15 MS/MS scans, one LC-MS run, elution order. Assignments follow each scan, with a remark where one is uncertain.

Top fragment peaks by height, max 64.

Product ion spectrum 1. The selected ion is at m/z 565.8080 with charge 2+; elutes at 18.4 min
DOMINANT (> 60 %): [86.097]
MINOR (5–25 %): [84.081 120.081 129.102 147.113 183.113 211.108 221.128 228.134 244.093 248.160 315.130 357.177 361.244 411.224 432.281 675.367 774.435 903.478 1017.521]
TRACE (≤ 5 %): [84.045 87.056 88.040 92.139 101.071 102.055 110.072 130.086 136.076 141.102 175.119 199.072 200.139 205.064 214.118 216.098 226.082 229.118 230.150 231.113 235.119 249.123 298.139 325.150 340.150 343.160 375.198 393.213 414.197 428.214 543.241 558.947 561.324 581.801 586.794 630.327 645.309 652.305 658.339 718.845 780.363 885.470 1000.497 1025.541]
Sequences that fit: {"INEVNQ[Deamidated]AITK": "very strong"}
Annotated peaks:
m/z 147.11: y1
m/z 248.16: y2
m/z 361.24: y3
m/z 432.28: y4
m/z 561.32: y5
m/z 675.37: y6
m/z 774.44: y7
m/z 903.48: y8
m/z 1017.52: y9
m/z 228.13: b2
m/z 357.18: b3
m/z 129.10: y1-H2O
m/z 130.09: y1-NH3
m/z 230.15: y2-H2O
m/z 658.34: y6-NH3
m/z 885.47: y8-H2O
m/z 1000.50: y9-NH3
m/z 211.11: b2-NH3
m/z 340.15: b3-NH3
m/z 200.14: a2
m/z 214.12: int VN
m/z 216.10: int NE-CO
m/z 226.08: int NE-H2O
m/z 229.12: int EV
m/z 244.09: int NE
m/z 315.13: int NQ[Deamidated]A
m/z 325.15: int NEV-H2O
m/z 343.16: int NEV
m/z 414.20: int VNQ[Deamidated]A
m/z 428.21: int NQ[Deamidated]AI
m/z 84.05: immonium E-H2O
m/z 84.08: immonium K-NH3
m/z 86.10: immonium L/I
m/z 87.06: immonium N
m/z 102.06: immonium E

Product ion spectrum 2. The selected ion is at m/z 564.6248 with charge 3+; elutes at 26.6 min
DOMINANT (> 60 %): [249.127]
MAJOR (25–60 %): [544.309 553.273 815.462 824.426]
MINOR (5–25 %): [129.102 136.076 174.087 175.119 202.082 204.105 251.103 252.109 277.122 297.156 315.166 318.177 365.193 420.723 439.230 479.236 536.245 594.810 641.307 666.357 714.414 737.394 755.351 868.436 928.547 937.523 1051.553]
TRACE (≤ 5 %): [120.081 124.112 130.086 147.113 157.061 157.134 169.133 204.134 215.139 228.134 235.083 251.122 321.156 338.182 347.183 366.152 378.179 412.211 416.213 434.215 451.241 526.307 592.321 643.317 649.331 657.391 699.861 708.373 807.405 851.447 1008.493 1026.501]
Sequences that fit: {"M[Dioxidation]IINHNISALNTYR": "strong"}
Annotated peaks:
m/z 175.12: y1
m/z 338.18: y2
m/z 439.23: y3
m/z 553.27: y4
m/z 666.36: y5
m/z 737.39: y6
m/z 824.43: y7
m/z 1051.55: y9
m/z 594.81: y10++
m/z 708.37: y12++
m/z 277.12: b2
m/z 641.31: b5
m/z 321.16: b5++
m/z 755.35: b6
m/z 378.18: b6++
m/z 868.44: b7
m/z 1026.50: b9
m/z 536.25: y4-NH3
m/z 649.33: y5-NH3
m/z 807.41: y7-NH3
m/z 643.32: y11-NH3++
m/z 699.86: y12-NH3++
m/z 1008.49: b9-H2O
m/z 249.13: a2
m/z 228.13: int IN
m/z 252.11: int NH
m/z 297.16: int NIS-H2O
m/z 315.17: int NIS
m/z 365.19: int INH
m/z 366.15: int NHN
m/z 479.24: int INHN
m/z 136.08: immonium Y

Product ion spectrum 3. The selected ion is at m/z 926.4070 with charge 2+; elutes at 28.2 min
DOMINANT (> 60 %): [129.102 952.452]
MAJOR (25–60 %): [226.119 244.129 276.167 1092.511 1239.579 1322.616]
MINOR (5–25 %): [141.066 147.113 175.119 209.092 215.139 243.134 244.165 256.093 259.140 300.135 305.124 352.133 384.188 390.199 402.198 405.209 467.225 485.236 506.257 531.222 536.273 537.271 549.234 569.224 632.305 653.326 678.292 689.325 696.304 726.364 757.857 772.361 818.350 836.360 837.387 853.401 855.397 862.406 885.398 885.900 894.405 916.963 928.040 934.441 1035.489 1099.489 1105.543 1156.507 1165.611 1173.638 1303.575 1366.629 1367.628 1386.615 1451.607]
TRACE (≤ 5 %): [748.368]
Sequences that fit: {"GTDKM[Oxidation]FGM[Dioxidation]PWFTETR": "weak", "GTDKM[Oxidation]FGMPW[Dioxidation]FTETR": "very weak"}
Too few site-determining ions to place the modification firmly.
Annotated peaks, taking the likeliest candidate:
m/z 175.12: y1
m/z 276.17: y2
m/z 405.21: y3
m/z 506.26: y4
m/z 653.33: y5
m/z 1099.49: y8
m/z 1156.51: y9
m/z 1303.58: y10
m/z 402.20: b4
m/z 549.23: b5
m/z 696.30: b6
m/z 259.14: y2-NH3
m/z 1386.62: y11-CH4SO
m/z 141.07: b2-H2O
m/z 256.09: b3-H2O
m/z 384.19: b4-H2O
m/z 485.24: b5-CH4SO
m/z 531.22: b5-H2O
m/z 632.31: b6-CH4SO
m/z 678.29: b6-H2O
m/z 689.33: b7-CH4SO
m/z 894.41: precursor-CH4SO++
m/z 352.13: int M[Oxidation]FG

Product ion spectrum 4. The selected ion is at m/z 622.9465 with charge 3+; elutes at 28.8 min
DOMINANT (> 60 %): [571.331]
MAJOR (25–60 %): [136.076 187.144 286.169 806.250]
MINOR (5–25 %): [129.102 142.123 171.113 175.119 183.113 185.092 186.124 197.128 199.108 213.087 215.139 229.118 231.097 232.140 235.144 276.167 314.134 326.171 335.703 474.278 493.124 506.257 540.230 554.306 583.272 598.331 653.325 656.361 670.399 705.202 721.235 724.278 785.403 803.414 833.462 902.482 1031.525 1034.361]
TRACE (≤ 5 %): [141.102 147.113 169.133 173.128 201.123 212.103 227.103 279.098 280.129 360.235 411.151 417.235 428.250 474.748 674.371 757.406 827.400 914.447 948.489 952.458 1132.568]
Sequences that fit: {"TPDPEC[Trioxidation]DLDYVPNKGR": "strong"}
Annotated peaks:
m/z 175.12: y1
m/z 232.14: y2
m/z 360.24: y3
m/z 474.28: y4
m/z 571.33: y5
m/z 286.17: y5++
m/z 670.40: y6
m/z 335.70: y6++
m/z 833.46: y7
m/z 417.24: y7++
m/z 948.49: y8
m/z 474.75: y8++
m/z 199.11: b2
m/z 314.13: b3
m/z 540.23: b5
m/z 806.25: b7
m/z 1034.36: b9
m/z 554.31: y5-NH3
m/z 171.11: a2
m/z 169.13: int VP-CO
m/z 185.09: int PD-CO
m/z 186.12: int KG
m/z 197.13: int VP
m/z 201.12: int DL-CO
m/z 212.10: int PN
m/z 213.09: int PD
m/z 227.10: int PE
m/z 229.12: int DL
m/z 279.10: int DY
m/z 493.12: int DPEC[Trioxidation]
m/z 705.20: int PDPEC[Trioxidation]D
m/z 721.24: int PEC[Trioxidation]DLD
m/z 136.08: immonium Y

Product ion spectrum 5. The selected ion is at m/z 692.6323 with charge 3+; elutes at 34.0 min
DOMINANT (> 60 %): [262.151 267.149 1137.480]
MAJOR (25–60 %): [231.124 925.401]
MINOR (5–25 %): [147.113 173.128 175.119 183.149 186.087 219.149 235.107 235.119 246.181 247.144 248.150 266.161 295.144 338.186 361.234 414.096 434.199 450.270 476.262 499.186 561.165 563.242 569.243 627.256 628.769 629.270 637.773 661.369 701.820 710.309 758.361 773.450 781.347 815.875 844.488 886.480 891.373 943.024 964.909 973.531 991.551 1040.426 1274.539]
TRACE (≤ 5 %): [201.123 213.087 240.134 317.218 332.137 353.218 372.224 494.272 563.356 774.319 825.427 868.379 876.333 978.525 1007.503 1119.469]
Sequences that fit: {"FFC[Trioxidation]DIKHPDGSAFEGDSR": "strong"}
Annotated peaks:
m/z 175.12: y1
m/z 262.15: y2
m/z 434.20: y4
m/z 563.24: y5
m/z 710.31: y6
m/z 781.35: y7
m/z 868.38: y8
m/z 925.40: y9
m/z 1040.43: y10
m/z 1137.48: y11
m/z 569.24: y11++
m/z 1274.54: y12
m/z 637.77: y12++
m/z 701.82: y13++
m/z 758.36: y14++
m/z 815.88: y15++
m/z 891.37: y16++
m/z 964.91: y17++
m/z 295.14: b2
m/z 561.17: b4
m/z 1119.47: y11-H2O
m/z 628.77: y12-H2O++
m/z 267.15: a2
m/z 213.09: int PD
m/z 235.12: int HP
m/z 266.16: int KH
m/z 414.10: int FC[Trioxidation]D
m/z 494.27: int DIKH
m/z 629.27: y12-H2O++ 13C

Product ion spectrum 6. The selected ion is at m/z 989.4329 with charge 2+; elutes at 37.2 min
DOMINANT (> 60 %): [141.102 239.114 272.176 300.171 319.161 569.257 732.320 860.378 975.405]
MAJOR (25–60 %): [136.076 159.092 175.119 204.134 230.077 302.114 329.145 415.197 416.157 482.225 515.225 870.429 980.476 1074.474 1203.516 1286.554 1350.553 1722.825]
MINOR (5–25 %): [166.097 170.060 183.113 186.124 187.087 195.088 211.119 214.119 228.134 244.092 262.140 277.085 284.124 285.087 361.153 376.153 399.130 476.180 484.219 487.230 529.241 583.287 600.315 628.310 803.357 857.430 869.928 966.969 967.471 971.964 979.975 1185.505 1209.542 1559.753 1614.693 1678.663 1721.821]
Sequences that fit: {"IWDNVM[Oxidation]EVDGAYSYDK[Carbamidomethyl]": "moderate"}
Annotated peaks:
m/z 204.13: y1
m/z 319.16: y2
m/z 482.23: y3
m/z 569.26: y4
m/z 732.32: y5
m/z 803.36: y6
m/z 860.38: y7
m/z 975.41: y8
m/z 1074.47: y9
m/z 1203.52: y10
m/z 1350.55: y11
m/z 300.17: b2
m/z 415.20: b3
m/z 529.24: b4
m/z 628.31: b5
m/z 186.12: y1-H2O
m/z 1185.51: y10-H2O
m/z 1286.55: y11-CH4SO
m/z 1614.69: y14-CH4SO
m/z 272.18: a2
m/z 600.32: a5
m/z 214.12: int NV
m/z 230.08: int DN
m/z 244.09: int DGA
m/z 277.09: int M[Oxidation]E
m/z 302.11: int WD
m/z 329.15: int DNV
m/z 361.15: int NVM[Oxidation]
m/z 376.15: int VM[Oxidation]E
m/z 416.16: int WDN
m/z 476.18: int DNVM[Oxidation]
m/z 515.23: int WDNV
m/z 136.08: immonium Y
m/z 159.09: immonium W

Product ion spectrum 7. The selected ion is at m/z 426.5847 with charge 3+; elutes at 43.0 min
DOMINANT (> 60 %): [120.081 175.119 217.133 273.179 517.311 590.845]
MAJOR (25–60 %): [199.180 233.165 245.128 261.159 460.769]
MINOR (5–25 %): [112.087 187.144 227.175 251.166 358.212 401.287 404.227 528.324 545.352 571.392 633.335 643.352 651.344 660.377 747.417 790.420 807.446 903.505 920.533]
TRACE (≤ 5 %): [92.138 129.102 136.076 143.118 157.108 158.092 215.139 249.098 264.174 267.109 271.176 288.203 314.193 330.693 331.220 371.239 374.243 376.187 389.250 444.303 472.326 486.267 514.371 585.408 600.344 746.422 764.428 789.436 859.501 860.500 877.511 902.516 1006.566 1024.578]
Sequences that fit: {"PFIIFDTLRR": "very strong"}
Annotated peaks:
m/z 175.12: y1
m/z 331.22: y2
m/z 444.30: y3
m/z 545.35: y4
m/z 273.18: y4++
m/z 660.38: y5
m/z 330.69: y5++
m/z 807.45: y6
m/z 404.23: y6++
m/z 920.53: y7
m/z 460.77: y7++
m/z 517.31: y8++
m/z 590.85: y9++
m/z 245.13: b2
m/z 358.21: b3
m/z 157.11: y1-H2O
m/z 158.09: y1-NH3
m/z 314.19: y2-NH3
m/z 528.32: y4-NH3
m/z 264.17: y4-H2O++
m/z 643.35: y5-NH3
m/z 789.44: y6-H2O
m/z 790.42: y6-NH3
m/z 902.52: y7-H2O
m/z 903.51: y7-NH3
m/z 217.13: a2
m/z 187.14: int TL-CO
m/z 199.18: int II-CO
m/z 215.14: int TL
m/z 227.18: int II
m/z 233.17: int FI-CO
m/z 261.16: int FI
m/z 371.24: int TLR
m/z 374.24: int FII
m/z 376.19: int IFD
m/z 486.27: int DTLR
m/z 112.09: immonium R-NH3
m/z 120.08: immonium F

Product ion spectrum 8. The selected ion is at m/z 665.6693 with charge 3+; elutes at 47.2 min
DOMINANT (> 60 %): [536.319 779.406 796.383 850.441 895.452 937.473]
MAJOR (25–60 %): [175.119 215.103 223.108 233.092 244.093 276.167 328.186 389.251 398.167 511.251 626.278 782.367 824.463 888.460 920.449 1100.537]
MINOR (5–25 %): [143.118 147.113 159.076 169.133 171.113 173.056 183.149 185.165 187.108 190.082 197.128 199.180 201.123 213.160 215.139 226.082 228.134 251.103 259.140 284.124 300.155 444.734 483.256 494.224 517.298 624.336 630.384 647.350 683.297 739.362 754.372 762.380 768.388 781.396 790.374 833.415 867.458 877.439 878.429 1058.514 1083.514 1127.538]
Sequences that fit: {"IPGENLN[Deamidated]GVYSANEFLTR": "very strong"}
Annotated peaks:
m/z 175.12: y1
m/z 276.17: y2
m/z 389.25: y3
m/z 536.32: y4
m/z 779.41: y6
m/z 850.44: y7
m/z 937.47: y8
m/z 1100.54: y9
m/z 511.25: b5
m/z 624.34: b6
m/z 739.36: b7
m/z 796.38: b8
m/z 895.45: b9
m/z 1058.51: b10
m/z 259.14: y2-NH3
m/z 647.35: y5-H2O
m/z 762.38: y6-NH3
m/z 833.42: y7-NH3
m/z 920.45: y8-NH3
m/z 1083.51: y9-NH3
m/z 494.22: b5-NH3
m/z 877.44: b9-H2O
m/z 878.43: b9-NH3
m/z 1127.54: b11-H2O
m/z 183.15: a2
m/z 483.26: a5
m/z 768.39: a8
m/z 867.46: a9
m/z 159.08: int SA
m/z 173.06: int N[Deamidated]G
m/z 197.13: int LT-H2O
m/z 215.14: int LT
m/z 223.11: int YS-CO
m/z 226.08: int EN-H2O
m/z 228.13: int NL
m/z 233.09: int YS-H2O
m/z 244.09: int EN
m/z 251.10: int YS
m/z 284.12: int PGE
m/z 398.17: int PGEN
m/z 626.28: int PGENLN[Deamidated]

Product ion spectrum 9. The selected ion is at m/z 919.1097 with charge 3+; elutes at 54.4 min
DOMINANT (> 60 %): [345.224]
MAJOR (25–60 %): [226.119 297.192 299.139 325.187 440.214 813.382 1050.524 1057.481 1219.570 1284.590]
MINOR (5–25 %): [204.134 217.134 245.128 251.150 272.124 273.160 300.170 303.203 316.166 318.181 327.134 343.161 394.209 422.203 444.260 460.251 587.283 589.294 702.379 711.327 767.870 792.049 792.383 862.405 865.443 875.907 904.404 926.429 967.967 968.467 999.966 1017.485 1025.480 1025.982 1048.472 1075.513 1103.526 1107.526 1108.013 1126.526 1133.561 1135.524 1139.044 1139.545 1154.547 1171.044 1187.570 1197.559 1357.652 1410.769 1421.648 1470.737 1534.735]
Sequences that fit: {"GIFPAGVDFTTDLHSM[Oxidation]GQYIQ[Deamidated]DGLR": "very strong"}
Annotated peaks:
m/z 345.22: y3
m/z 460.25: y4
m/z 589.29: y5
m/z 702.38: y6
m/z 865.44: y7
m/z 1050.52: y9
m/z 1197.56: y10
m/z 1284.59: y11
m/z 1421.65: y12
m/z 711.33: y12++
m/z 1534.74: y13
m/z 767.87: y13++
m/z 875.91: y15++
m/z 926.43: y16++
m/z 999.97: y17++
m/z 1057.48: y18++
m/z 1135.52: y20++
m/z 1171.04: y21++
m/z 1219.57: y22++
m/z 813.38: y22+++
m/z 862.41: y23+++
m/z 318.18: b3
m/z 1133.56: y10-CH4SO
m/z 1357.65: y12-CH4SO
m/z 1470.74: y13-CH4SO
m/z 967.97: y17-CH4SO++
m/z 1025.48: y18-CH4SO++
m/z 1048.47: y18-H2O++
m/z 1103.53: y20-CH4SO++
m/z 1126.53: y20-H2O++
m/z 1139.04: y21-CH4SO++
m/z 1187.57: y22-CH4SO++
m/z 300.17: b3-H2O
m/z 217.13: int FP-CO
m/z 226.12: int PAG
m/z 245.13: int FP
m/z 251.15: int LH
m/z 272.12: int GVD
m/z 316.17: int FPA
m/z 325.19: int PAGV
m/z 343.16: int AGVD
m/z 440.21: int PAGVD
m/z 587.28: int PAGVDF
m/z 968.47: y17-CH4SO++ 13C
m/z 1025.98: y18-CH4SO++ 13C
m/z 1139.55: y21-CH4SO++ 13C

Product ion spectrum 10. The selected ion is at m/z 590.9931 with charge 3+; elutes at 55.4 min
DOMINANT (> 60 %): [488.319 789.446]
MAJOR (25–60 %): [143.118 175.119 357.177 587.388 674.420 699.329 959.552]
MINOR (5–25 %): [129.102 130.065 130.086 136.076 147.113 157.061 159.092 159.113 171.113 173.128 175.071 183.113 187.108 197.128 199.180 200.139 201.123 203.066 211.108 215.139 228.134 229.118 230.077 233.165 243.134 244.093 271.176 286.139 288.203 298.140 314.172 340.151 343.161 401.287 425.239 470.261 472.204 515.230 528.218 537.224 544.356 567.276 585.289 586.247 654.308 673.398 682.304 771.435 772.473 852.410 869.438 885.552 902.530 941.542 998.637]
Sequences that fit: {"INELN[Deamidated]NIGLDSVSILR": "strong", "INELNN[Deamidated]IGLDSVSILR": "very weak"}
Too few site-determining ions to place the modification firmly.
Annotated peaks, taking the likeliest candidate:
m/z 175.12: y1
m/z 288.20: y2
m/z 401.29: y3
m/z 488.32: y4
m/z 587.39: y5
m/z 674.42: y6
m/z 789.45: y7
m/z 902.53: y8
m/z 959.55: y9
m/z 228.13: b2
m/z 357.18: b3
m/z 470.26: b4
m/z 585.29: b5
m/z 699.33: b6
m/z 869.44: b8
m/z 271.18: y2-NH3
m/z 771.44: y7-H2O
m/z 941.54: y9-H2O
m/z 211.11: b2-NH3
m/z 340.15: b3-NH3
m/z 567.28: b5-H2O
m/z 682.30: b6-NH3
m/z 852.41: b8-NH3
m/z 200.14: a2
m/z 143.12: int IG-CO
m/z 159.11: int SV-CO
m/z 171.11: int IG
m/z 173.13: int SI-CO
m/z 175.07: int DS-CO
m/z 183.11: int SI-H2O
m/z 187.11: int SV
m/z 201.12: int SI
m/z 203.07: int DS
m/z 215.14: int EL-CO
m/z 229.12: int LN[Deamidated]
m/z 230.08: int N[Deamidated]N
m/z 243.13: int EL
m/z 244.09: int NE
m/z 286.14: int GLD
m/z 343.16: int LN[Deamidated]N
m/z 472.20: int NELN[Deamidated]

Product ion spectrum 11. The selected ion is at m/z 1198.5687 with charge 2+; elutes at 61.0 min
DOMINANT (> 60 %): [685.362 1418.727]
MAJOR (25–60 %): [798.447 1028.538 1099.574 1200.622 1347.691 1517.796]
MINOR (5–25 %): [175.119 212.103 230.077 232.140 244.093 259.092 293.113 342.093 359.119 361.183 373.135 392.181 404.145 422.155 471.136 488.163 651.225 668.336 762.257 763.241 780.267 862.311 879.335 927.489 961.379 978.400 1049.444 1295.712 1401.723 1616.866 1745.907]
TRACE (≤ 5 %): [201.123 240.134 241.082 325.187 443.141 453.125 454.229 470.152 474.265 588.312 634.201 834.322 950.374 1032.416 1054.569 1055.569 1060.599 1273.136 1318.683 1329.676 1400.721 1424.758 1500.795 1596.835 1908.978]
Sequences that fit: {"DNEEYEVVAFTATQ[Deamidated]IPNIEGR": "very strong"}
Annotated peaks:
m/z 175.12: y1
m/z 232.14: y2
m/z 361.18: y3
m/z 474.27: y4
m/z 588.31: y5
m/z 685.36: y6
m/z 798.45: y7
m/z 927.49: y8
m/z 1028.54: y9
m/z 1099.57: y10
m/z 1200.62: y11
m/z 1347.69: y12
m/z 1418.73: y13
m/z 1517.80: y14
m/z 1616.87: y15
m/z 1745.91: y16
m/z 1908.98: y17
m/z 230.08: b2
m/z 359.12: b3
m/z 488.16: b4
m/z 651.23: b5
m/z 780.27: b6
m/z 879.34: b7
m/z 978.40: b8
m/z 1049.44: b9
m/z 668.34: y6-NH3
m/z 1329.68: y12-H2O
m/z 1400.72: y13-H2O
m/z 342.09: b3-NH3
m/z 470.15: b4-H2O
m/z 471.14: b4-NH3
m/z 634.20: b5-NH3
m/z 762.26: b6-H2O
m/z 763.24: b6-NH3
m/z 862.31: b7-NH3
m/z 961.38: b8-NH3
m/z 1032.42: b9-NH3
m/z 212.10: int PN
m/z 241.08: int EE-H2O
m/z 244.09: int NE
m/z 259.09: int EE
m/z 293.11: int EY
m/z 325.19: int IPN
m/z 373.14: int NEE
m/z 392.18: int YEV
m/z 404.15: int EEY-H2O
m/z 422.16: int EEY
m/z 454.23: int Q[Deamidated]IPN
m/z 1401.72: y13-H2O 13C

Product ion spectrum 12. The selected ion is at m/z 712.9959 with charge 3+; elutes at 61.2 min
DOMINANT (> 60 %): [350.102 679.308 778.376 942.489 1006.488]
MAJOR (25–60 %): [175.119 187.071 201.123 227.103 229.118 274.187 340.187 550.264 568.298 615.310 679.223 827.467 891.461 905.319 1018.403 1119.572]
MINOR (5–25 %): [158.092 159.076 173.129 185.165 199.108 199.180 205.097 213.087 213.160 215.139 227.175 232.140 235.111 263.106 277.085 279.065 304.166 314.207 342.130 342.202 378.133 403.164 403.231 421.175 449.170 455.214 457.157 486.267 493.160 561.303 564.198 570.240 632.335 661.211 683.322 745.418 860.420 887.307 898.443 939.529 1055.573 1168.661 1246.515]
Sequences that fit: {"ADMVDDEELIDLVEM[Oxidation]EVR": "moderate"}
Annotated peaks:
m/z 175.12: y1
m/z 274.19: y2
m/z 403.23: y3
m/z 550.26: y4
m/z 679.31: y5
m/z 778.38: y6
m/z 891.46: y7
m/z 1006.49: y8
m/z 1119.57: y9
m/z 187.07: b2
m/z 905.32: b8
m/z 1018.40: b9
m/z 1246.52: b11
m/z 158.09: y1-NH3
m/z 486.27: y4-CH4SO
m/z 615.31: y5-CH4SO
m/z 827.47: y7-CH4SO
m/z 942.49: y8-CH4SO
m/z 1055.57: y9-CH4SO
m/z 1168.66: y10-CH4SO
m/z 887.31: b8-H2O
m/z 159.08: a2
m/z 342.20: int LID

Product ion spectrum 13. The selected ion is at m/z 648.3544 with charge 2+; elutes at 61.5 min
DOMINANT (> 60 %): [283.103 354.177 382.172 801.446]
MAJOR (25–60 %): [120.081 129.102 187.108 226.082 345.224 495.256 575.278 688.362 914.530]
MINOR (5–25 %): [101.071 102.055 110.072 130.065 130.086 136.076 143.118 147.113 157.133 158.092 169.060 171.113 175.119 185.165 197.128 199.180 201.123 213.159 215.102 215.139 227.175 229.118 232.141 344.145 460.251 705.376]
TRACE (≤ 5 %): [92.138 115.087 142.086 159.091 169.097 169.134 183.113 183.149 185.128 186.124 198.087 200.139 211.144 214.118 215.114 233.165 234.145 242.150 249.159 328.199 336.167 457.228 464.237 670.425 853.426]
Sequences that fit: {"AN[Ammonia-loss]GGVLLIDDLGR": "moderate"}
Annotated peaks:
m/z 175.12: y1
m/z 232.14: y2
m/z 345.22: y3
m/z 460.25: y4
m/z 575.28: y5
m/z 688.36: y6
m/z 801.45: y7
m/z 914.53: y8
m/z 169.06: b2
m/z 226.08: b3
m/z 283.10: b4
m/z 382.17: b5
m/z 495.26: b6
m/z 158.09: y1-NH3
m/z 215.11: y2-NH3
m/z 328.20: y3-NH3
m/z 198.09: a3
m/z 354.18: a5
m/z 143.12: int LG-CO
m/z 171.11: int LG
m/z 185.17: int VL-CO
m/z 199.18: int LL-CO
m/z 201.12: int ID-CO
m/z 213.16: int VL
m/z 214.12: int GGV
m/z 227.18: int LL
m/z 229.12: int ID
m/z 344.15: int IDD
m/z 457.23: int LIDD

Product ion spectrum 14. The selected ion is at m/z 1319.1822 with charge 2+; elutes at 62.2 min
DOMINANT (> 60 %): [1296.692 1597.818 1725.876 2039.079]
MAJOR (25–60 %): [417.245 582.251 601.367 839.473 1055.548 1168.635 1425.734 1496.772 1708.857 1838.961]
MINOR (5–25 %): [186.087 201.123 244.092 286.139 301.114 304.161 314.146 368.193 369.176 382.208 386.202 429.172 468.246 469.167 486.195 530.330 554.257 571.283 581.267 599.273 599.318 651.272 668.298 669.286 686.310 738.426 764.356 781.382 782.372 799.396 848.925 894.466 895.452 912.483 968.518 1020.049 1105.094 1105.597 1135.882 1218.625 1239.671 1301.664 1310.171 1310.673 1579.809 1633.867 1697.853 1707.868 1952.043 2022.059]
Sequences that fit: {"NAQDGISLIQTAEGALDEAHAILQ[Deamidated]R with an M+2 precursor": "strong"}
Annotated peaks:
m/z 304.16: y2
m/z 417.25: y3
m/z 530.33: y4
m/z 601.37: y5
m/z 738.43: y6
m/z 186.09: b2
m/z 314.15: b3
m/z 429.17: b4
m/z 486.20: b5
m/z 599.27: b6
m/z 686.31: b7
m/z 799.40: b8
m/z 912.48: b9
m/z 469.17: b5-NH3
m/z 581.27: b6-H2O
m/z 582.25: b6-NH3
m/z 668.30: b7-H2O
m/z 669.29: b7-NH3
m/z 781.38: b8-H2O
m/z 782.37: b8-NH3
m/z 894.47: b9-H2O
m/z 895.45: b9-NH3
m/z 571.28: a6
m/z 286.14: int DGI
m/z 301.11: int QDG

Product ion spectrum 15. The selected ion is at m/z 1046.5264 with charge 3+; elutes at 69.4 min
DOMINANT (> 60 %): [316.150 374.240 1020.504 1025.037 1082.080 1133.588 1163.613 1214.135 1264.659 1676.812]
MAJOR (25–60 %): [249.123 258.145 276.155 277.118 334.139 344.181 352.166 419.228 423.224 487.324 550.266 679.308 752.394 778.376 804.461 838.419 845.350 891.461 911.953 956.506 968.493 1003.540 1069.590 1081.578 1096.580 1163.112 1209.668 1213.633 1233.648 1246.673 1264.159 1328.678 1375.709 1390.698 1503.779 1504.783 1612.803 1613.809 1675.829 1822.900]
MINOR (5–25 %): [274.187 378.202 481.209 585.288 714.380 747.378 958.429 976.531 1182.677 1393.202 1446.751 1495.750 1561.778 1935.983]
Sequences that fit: {"FGFEETTYLLLFGDLPTREQLNEFEK with an M+1 precursor": "very strong"}
Annotated peaks:
m/z 276.16: y2
m/z 423.22: y3
m/z 1390.70: y11
m/z 1503.78: y12
m/z 752.39: y12++
m/z 1675.83: y14
m/z 838.42: y14++
m/z 1822.90: y15
m/z 911.95: y15++
m/z 1935.98: y16
m/z 968.49: y16++
m/z 1025.04: y17++
m/z 1081.58: y18++
m/z 1163.11: y19++
m/z 1213.63: y20++
m/z 1264.16: y21++
m/z 1328.68: y22++
m/z 1393.20: y23++
m/z 352.17: b3
m/z 481.21: b4
m/z 258.15: y2-H2O
m/z 334.14: int GFE
m/z 378.20: int TYL
m/z 1082.08: y18++ 13C
m/z 1163.61: y19++ 13C
m/z 1214.14: y20++ 13C
m/z 1264.66: y21++ 13C
m/z 1504.78: y12 13C

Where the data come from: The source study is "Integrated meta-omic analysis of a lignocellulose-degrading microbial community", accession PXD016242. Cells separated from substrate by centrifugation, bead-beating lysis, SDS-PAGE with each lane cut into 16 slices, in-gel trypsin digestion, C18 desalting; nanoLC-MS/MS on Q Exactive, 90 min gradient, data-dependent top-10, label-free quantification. Sample conditions: organism: SEM1b microbial consortium (Ruminiclostridium thermocellum, Coprothermobacter proteolyticus, Methanothermobacter thermautotrophicus and others); material: cells from culture; medium: spruce cellulose medium; time: 23 h. Digest: trypsin. How were the spectra acquired? On Q Exactive, using HCD.